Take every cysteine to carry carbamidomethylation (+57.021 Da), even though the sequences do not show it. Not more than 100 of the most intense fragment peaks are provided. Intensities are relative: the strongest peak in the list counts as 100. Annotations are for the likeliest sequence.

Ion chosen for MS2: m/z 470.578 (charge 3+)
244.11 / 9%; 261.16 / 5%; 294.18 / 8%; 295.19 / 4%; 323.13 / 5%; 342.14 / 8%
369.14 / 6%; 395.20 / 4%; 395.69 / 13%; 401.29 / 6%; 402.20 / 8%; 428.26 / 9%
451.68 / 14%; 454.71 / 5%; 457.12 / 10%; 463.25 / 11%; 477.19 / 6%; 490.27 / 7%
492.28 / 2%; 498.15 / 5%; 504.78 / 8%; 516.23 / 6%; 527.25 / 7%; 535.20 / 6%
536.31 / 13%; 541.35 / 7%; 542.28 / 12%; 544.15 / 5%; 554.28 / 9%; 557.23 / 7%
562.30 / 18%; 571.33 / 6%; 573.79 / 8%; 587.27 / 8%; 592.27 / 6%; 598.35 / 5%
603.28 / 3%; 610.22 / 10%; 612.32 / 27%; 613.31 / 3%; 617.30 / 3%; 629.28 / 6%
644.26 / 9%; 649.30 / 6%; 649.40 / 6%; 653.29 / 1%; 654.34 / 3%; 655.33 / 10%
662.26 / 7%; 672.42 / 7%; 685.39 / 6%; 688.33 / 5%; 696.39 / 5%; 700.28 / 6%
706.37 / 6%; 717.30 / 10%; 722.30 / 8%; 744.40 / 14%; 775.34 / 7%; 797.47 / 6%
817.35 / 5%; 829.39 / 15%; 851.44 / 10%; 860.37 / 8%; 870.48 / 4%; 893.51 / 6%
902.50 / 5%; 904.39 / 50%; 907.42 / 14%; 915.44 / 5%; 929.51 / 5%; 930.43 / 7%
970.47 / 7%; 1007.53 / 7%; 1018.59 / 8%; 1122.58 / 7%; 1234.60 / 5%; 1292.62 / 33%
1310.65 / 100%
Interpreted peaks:
m/z 294.18: y2
m/z 536.31: y4
m/z 612.32: y10(2+)
m/z 649.40: y5
m/z 1007.53: y8
m/z 1122.58: y9
m/z 1292.62: y11-H2O
m/z 1310.65: y11
Putative IDs: {"VSTDDDKIEIFK": "99%"}
Modifications: none | Theoretical neutral mass: 1408.7086 Da | Share of listed intensity explained: 27% | Bonds covered: 7 of 11 | Source protein: Lipoprotein (SAMN05444388_102637, A0A1M5JPG0) | Organism: Flavobacterium johnsoniae | Neutral mass: 1408.712 Da

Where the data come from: Species sampled: Flavobacterium johnsoniae. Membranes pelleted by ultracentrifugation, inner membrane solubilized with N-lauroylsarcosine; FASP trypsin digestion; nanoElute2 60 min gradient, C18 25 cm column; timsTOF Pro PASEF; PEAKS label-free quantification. The proteins were cleaved with trypsin. Measured on timsTOF Pro.